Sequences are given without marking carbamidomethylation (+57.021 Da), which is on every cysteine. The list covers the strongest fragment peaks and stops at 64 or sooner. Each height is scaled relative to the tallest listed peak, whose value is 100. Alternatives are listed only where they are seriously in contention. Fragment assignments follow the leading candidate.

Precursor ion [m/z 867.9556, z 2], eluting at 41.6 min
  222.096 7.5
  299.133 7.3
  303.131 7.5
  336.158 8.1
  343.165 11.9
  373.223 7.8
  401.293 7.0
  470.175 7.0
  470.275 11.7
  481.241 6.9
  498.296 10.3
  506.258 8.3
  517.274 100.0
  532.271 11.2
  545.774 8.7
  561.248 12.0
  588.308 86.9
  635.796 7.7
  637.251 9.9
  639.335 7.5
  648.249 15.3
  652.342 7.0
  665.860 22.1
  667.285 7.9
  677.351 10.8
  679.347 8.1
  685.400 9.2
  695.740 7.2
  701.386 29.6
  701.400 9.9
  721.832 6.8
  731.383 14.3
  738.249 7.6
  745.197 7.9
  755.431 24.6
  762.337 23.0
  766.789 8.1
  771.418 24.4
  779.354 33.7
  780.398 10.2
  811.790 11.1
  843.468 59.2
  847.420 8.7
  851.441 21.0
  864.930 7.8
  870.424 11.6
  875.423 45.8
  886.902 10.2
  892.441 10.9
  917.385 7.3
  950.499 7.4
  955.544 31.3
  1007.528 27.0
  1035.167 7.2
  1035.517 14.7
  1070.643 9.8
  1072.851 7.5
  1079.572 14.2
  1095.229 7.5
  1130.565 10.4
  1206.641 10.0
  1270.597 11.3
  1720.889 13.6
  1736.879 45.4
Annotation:
| m/z | ion |
|---|---|
| 517.274 | y5 |
| 588.308 | y6 +A |
| 701.400 | y7 +I |
| 843.468 | y9 +AA |
| 779.354 | b7 |
| 892.441 | b8 +I |
| 470.275 | y10-NH3++ |
| 780.398 | y15-NH3++ |
| 762.337 | b7-NH3 |
| 875.423 | b8-NH3 |
| 1130.565 | b11-NH3 |
Best match: GTYTENLIAAIAPSTGR (prob. 90%)
Calculated mass: 1733.8948 Da; Mass error: +1.1 ppm; Bonds covered: 5 of 16; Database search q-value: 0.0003

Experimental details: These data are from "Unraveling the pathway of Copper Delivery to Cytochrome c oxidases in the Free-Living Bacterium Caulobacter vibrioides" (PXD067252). Species sampled: Caulobacter vibrioides NA1000. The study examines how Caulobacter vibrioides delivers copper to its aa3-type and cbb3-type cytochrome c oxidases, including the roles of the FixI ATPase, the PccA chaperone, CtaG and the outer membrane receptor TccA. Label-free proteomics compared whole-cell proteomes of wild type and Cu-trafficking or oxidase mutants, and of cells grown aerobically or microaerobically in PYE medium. Experimental condition: strain: NA1000; material: whole cells. Proteolysis was carried out with trypsin. For these measurements the instrument was timsTOF Pro.